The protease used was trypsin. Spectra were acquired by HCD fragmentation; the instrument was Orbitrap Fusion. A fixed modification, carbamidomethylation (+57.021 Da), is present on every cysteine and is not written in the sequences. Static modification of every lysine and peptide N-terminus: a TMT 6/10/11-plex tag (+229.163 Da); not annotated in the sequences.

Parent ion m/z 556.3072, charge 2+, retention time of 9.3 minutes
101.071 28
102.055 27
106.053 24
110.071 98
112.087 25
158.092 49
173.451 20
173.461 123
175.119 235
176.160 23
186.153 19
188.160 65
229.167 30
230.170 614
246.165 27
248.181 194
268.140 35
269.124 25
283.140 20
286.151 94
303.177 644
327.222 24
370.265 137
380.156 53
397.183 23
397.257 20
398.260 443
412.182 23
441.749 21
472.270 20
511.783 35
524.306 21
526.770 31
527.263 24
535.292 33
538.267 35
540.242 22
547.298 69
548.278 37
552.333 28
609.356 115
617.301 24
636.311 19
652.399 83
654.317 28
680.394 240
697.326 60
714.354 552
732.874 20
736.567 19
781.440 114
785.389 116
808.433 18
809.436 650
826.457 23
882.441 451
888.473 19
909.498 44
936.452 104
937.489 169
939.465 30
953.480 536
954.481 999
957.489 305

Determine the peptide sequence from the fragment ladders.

The precursor ion (m/z 556.3072, charge 2+) has a neutral mass of 1110.600 Da.

The y ladder begins at 19.018 (water plus a proton) and is read from the C-terminus:
y1 175.119: +156.101 = R
y2 303.177: +128.058 = Q
y 617.301: +314.124 = tentatively Q + W, order unknown
y 714.354: +97.053 = P
y 785.389: +71.035 = A
Last y ion to whole peptide (MH+): 326.22 = P with the terminal +229.16

b series (read from the N-terminus; start 1.007, a proton):
b1 327.222: +326.215 = P with the terminal +229.16
b2 398.260: +71.038 = A
b4 552.333: +154.073 = tentatively G + P, order unknown
b5 609.356: +57.023 = G
b6 680.394: +71.038 = A
b7 809.436: +129.042 = E
b8 937.489: +128.053 = Q
Step from the last b ion to MH+ less water: 156.11 = R

Given the precursor mass, the b ion at 552.333 and the y ion at 617.301 break bonds that are 57.02 apart: G

The matching sequence is PAPGGAEQR, which has a calculated mass of 1110.598 Da.

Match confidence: high
Fragment ions:
  101.071 imm. Q
  102.055 imm. E
  112.087 imm. R-NH3
  158.092 y1-NH3+
  175.119 y1+
  230.170 tag ion
  283.140 int. APGG
  286.151 y2-NH3+
  303.177 y2+
  327.222 b1+
  370.265 a2+
  398.260 b2+
  412.182 int. PGGAE
  540.242 int. PGGAEQ
  547.298 prec-H2O++
  552.333 b4+
  609.356 b5+
  617.301 y6+
  652.399 a6+
  680.394 b6+
  697.326 y7-NH3+
  714.354 y7+
  781.440 a7+
  785.389 y8+
  809.436 b7+
  909.498 a8+
  937.489 b8+